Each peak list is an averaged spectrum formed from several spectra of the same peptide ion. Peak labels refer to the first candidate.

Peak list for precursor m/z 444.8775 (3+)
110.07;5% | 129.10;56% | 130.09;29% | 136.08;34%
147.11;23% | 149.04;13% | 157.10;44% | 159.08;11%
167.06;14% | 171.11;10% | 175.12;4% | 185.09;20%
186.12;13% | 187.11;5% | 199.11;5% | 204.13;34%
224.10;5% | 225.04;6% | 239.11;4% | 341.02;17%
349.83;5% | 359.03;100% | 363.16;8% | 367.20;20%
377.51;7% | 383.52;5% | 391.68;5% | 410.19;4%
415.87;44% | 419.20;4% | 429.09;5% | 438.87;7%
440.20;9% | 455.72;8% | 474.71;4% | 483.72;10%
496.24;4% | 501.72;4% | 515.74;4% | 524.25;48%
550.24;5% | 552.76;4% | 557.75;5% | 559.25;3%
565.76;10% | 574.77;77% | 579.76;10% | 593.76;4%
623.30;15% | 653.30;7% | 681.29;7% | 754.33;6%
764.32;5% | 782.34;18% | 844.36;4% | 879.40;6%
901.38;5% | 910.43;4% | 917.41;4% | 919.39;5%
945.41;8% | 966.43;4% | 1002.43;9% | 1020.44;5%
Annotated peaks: 147.11 -> y1, 204.13 -> y2, 367.20 -> y3, 496.24 -> y4, 910.43 -> y7, 455.72 -> y7²⁺, 524.25 -> y8²⁺, 349.83 -> y8³⁺, 574.77 -> y9²⁺, 383.52 -> y9³⁺, 623.30 -> y10²⁺, 415.87 -> y10³⁺, 185.09 -> b2, 419.20 -> b7²⁺, 966.43 -> b8, 483.72 -> b8²⁺, 593.76 -> b10²⁺, 129.10 -> y1-H2O, 130.09 -> y1-NH3, 186.12 -> y2-H2O, 187.11 -> y2-NH3, 515.74 -> y8-NH3²⁺, 565.76 -> y9-H2O²⁺, 410.19 -> b7-H2O²⁺, 474.71 -> b8-H2O²⁺, 157.10 -> a2, 438.87 -> p-H2O³⁺, 171.11 -> internal-PT-CO, 199.11 -> internal-PT, 239.11 -> internal-TH, 110.07 -> imm(H), 136.08 -> imm(Y)
Call: SPTHREEEYGK 0.99
Modifications: none | Cleavages seen: 8 of 10 | Source protein: Filaggrin (FLG, P20930) | Position in protein: 165-175 | Protein's organism: Homo sapiens | Order not shown by the fragments: R5-E7

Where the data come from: The sample material stems from Homo sapiens. MS/MS fragmentation: HCD.